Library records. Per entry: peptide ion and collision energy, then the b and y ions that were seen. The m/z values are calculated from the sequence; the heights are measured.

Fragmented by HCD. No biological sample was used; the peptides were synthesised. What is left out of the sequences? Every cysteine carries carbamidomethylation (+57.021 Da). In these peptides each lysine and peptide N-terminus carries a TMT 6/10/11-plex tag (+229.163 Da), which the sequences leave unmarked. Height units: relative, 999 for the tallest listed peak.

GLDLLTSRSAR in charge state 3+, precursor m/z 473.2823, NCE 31
175.12 150 [y1]
246.16 20 [y2]
287.19 20 [b1]
288.66 20 [y5(2+)]
333.19 50 [y3]
339.19 20 [y6(2+)]
395.73 20 [y7(2+)]
400.28 40 [b2]
452.27 999 [y8(2+)]
509.79 20 [y9(2+)]
515.30 679 [b3]
543.33 30 [b8(2+)]
566.33 20 [y10(2+)]
576.32 10 [y5]
586.85 30 [b9(2+)]
622.36 120 [b10(2+)]
628.39 350 [b4]
677.37 30 [y6]
741.47 90 [b5]
842.52 10 [b6]

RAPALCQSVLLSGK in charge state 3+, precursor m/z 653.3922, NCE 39
313.20 50 [b4(2+)]
369.74 50 [b5(2+)]
376.28 140 [y1]
386.27 60 [b1]
433.30 390 [y2]
449.76 180 [b6(2+)]
457.31 30 [b2]
513.79 470 [b7(2+)]
520.33 999 [y3]
557.31 959 [b8(2+)]
606.84 440 [b9(2+)]
625.40 40 [b4]
633.41 579 [y4]
663.38 230 [b10(2+)]
719.92 30 [b11(2+)]
738.48 50 [b5]
746.50 340 [y5]
845.57 50 [y6]
898.51 30 [b6]
932.60 50 [y7]
1026.57 20 [b7]
1113.60 50 [b8]
1212.67 30 [b9]
1325.76 10 [b10]

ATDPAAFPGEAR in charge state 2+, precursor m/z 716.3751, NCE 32
175.12 170 [y1]
246.16 190 [y2]
301.21 110 [b1]
402.26 60 [b2]
517.28 889 [b3]
529.27 80 [y5]
676.34 40 [y6]
685.37 50 [b5]
747.38 30 [y7]
756.41 130 [b6]
818.42 20 [y8]
903.48 150 [b7]
915.47 999 [y9]
1030.50 40 [y10]
1057.55 10 [b9]
1131.54 80 [y11]
1186.59 100 [b10]
1257.63 70 [b11]

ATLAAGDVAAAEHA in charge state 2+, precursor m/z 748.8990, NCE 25
227.11 769 [y2]
301.21 90 [b1]
356.16 210 [y3]
402.26 40 [b2]
427.19 150 [y4]
498.23 140 [y5]
515.34 70 [b3]
569.27 90 [y6]
586.38 80 [b4]
657.41 70 [b5]
668.34 150 [y7]
704.38 999 [b13(2+)]
714.43 30 [b6]
829.46 250 [b7]
840.38 40 [y9]
911.42 40 [y10]
928.53 140 [b8]
982.46 30 [y11]
999.57 150 [b9]
1070.60 150 [b10]
1095.54 20 [y12]
1141.64 160 [b11]
1196.59 20 [y13]
1270.68 460 [b12]

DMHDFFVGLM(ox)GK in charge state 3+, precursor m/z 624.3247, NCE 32
290.67 140 [y3(2+)]
307.15 60 [b3(2+)]
345.20 40 [b1]
347.21 60 [y4(2+)]
364.67 759 [b4(2+)]
375.72 30 [y5(2+)]
376.28 90 [y1]
425.26 60 [y6(2+)]
433.30 470 [y2]
438.20 999 [b5(2+)]
476.24 30 [b2]
511.73 579 [b6(2+)]
561.27 110 [b7(2+)]
580.33 310 [y3]
589.78 350 [b8(2+)]
613.30 60 [b3]
646.32 20 [b9(2+)]
693.42 70 [y4]
719.84 10 [b10(2+)]
728.32 160 [b4]
750.44 420 [y5]
849.51 90 [y6]
875.39 130 [b5]
996.57 20 [y7]
1022.46 140 [b6]
1121.53 70 [b7]
1178.55 50 [b8]

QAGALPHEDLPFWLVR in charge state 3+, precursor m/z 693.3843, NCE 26
175.12 85 [y1]
274.19 34 [y2]
358.23 34 [b1]
387.27 34 [y3]
409.24 17 [y6(2+)]
452.76 474 [b7(2+)]
486.29 17 [b3]
517.29 423 [b8(2+)]
557.32 271 [b4]
573.35 34 [y4]
574.80 813 [b9(2+)]
631.34 762 [b10(2+)]
656.35 85 [y10(2+)]
670.41 999 [b5]
679.87 34 [b11(2+)]
704.87 677 [y11(2+)]
720.42 34 [y5]
753.40 68 [b12(2+)]
761.41 34 [y12(2+)]
767.46 17 [b6]
817.47 745 [y6]
846.44 51 [b13(2+)]
860.96 17 [y15(2+)]
902.98 68 [b14(2+)]
930.56 169 [y7]
952.52 51 [b15(2+)]
1045.58 254 [y8]
1174.63 305 [y9]
1311.68 102 [y10]
1408.74 34 [y11]

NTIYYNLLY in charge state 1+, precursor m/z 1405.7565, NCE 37
344.21 380 [b1]
445.26 999 [b2]
558.34 819 [b3]
721.41 709 [b4]
884.47 280 [b5]
998.51 410 [b6]
1111.60 60 [b7]

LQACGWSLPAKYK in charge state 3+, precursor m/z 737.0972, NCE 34
343.25 300 [b1]
376.28 210 [y1]
448.80 70 [y3(2+)]
471.31 210 [b2]
484.32 20 [y4(2+)]
532.85 999 [y5(2+)]
539.34 200 [y2]
542.35 140 [b3]
589.39 160 [y6(2+)]
632.91 150 [y7(2+)]
702.38 120 [b4]
725.94 60 [y8(2+)]
754.46 90 [y9(2+)]
759.40 190 [b5]
834.47 90 [y10(2+)]
835.98 100 [b11(2+)]
869.99 90 [y11(2+)]
896.60 50 [y3]
917.51 80 [b12(2+)]
934.02 100 [y12(2+)]
945.48 80 [b6]
967.63 50 [y4]
1032.51 170 [b7]
1064.69 390 [y5]
1145.60 90 [b8]
1177.77 20 [y6]
1264.80 40 [y7]
1507.90 10 [y9]

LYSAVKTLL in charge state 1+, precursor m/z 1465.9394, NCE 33
343.25 190 [b1]
506.32 180 [b2]
593.35 180 [b3]
664.39 430 [b4]
703.49 430 [y4]
763.46 460 [b5]
802.56 300 [y5]
873.60 120 [y6]
960.63 190 [y7]
1120.71 999 [b6]
1123.69 240 [y8]
1221.76 629 [b7]
1334.84 519 [b8]

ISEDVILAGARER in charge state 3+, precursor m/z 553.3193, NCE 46
175.12 150 [y1]
266.15 10 [y4(2+)]
304.16 30 [y2]
330.18 50 [y6(2+)]
343.25 130 [b1]
386.72 40 [y7(2+)]
430.29 70 [b2]
443.27 10 [y8(2+)]
492.80 90 [y9(2+)]
559.33 120 [b3]
588.32 50 [y5]
658.35 40 [y12(2+)]
659.36 90 [y6]
674.36 999 [b4]
772.44 100 [y7]
773.42 270 [b5]
885.53 40 [y8]
886.51 70 [b6]

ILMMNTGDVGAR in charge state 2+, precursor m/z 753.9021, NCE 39
175.12 250 [y1]
246.16 20 [y2]
303.18 60 [y3]
343.25 480 [b1]
402.25 999 [y4]
456.34 360 [b2]
517.27 20 [y5]
574.29 40 [y6]
587.38 250 [b3]
675.34 50 [y7]
718.42 140 [b4]
789.38 70 [y8]
832.46 90 [b5]
920.43 110 [y9]
933.51 30 [b6]
990.53 30 [b7]
1051.47 150 [y10]
1105.56 260 [b8]
1164.55 270 [y11]
1204.63 20 [b9]
1261.65 20 [b10]
1332.69 30 [b11]

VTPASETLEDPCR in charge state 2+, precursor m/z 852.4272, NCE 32
175.12 80 [y1]
329.24 180 [b1]
430.29 190 [b2]
432.20 999 [y3]
547.23 40 [y4]
598.38 30 [b4]
685.41 20 [b5]
814.45 50 [b6]
890.40 30 [y7]
915.50 40 [b7]
1028.58 30 [b8]
1106.48 20 [y9]
1157.63 50 [b9]
1177.52 10 [y10]
1272.65 360 [b10]
1274.57 150 [y11]
1375.62 90 [y12]
1529.74 10 [b12]

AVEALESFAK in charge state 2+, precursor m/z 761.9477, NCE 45
301.21 999 [b1]
376.28 350 [y1]
400.28 440 [b2]
447.31 230 [y2]
529.32 819 [b3]
594.38 120 [y3]
600.36 549 [b4]
681.41 140 [y4]
713.44 200 [b5]
810.46 60 [y5]
842.48 160 [b6]
923.54 30 [y6]
929.51 70 [b7]
994.58 20 [y7]
1076.58 10 [b8]
1123.62 20 [y8]